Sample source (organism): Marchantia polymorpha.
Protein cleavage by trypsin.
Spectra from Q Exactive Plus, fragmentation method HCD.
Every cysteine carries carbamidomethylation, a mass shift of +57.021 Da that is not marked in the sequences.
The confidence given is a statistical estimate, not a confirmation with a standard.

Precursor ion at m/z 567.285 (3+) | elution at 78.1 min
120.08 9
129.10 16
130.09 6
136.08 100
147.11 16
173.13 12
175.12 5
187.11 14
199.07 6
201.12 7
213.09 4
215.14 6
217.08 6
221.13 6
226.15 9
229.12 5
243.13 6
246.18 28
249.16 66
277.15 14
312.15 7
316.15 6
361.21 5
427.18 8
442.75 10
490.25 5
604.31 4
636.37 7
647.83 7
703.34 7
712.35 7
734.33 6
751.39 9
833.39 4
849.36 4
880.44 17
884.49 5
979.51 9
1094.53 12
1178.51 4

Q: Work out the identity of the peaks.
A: y1 (147.11), y2 (246.18), y3 (361.21), y5 (636.37), y6 (751.39), y7 (880.44), y8 (979.51), y8^2 (490.25), y9 (1094.53), y10^2 (604.31), y11^2 (647.83), y12^2 (712.35), b2 (277.15), y1-H2O (129.10), y1-NH3 (130.09), a2 (249.16), internal-SL-CO (173.13), internal-ES-H2O (199.07), internal-SL (201.12), internal-LE-CO (215.14), internal-ES (217.08), internal-LD (229.12), internal-LE (243.13), internal-SLD (316.15), imm. F (120.08), imm. Y (136.08)

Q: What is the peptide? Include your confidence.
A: YLESLDVEDFKDVK
Assignment confidence: 99%

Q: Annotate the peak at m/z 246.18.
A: For m/z 246.18, the assignment is y2: the last 2 residues (VK), charge 1+.

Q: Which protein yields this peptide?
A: Uncharacterized protein (Mp_3g22840, A0AAF6B3R1), residues 100 to 113; it is shared, with other genes numbering 1.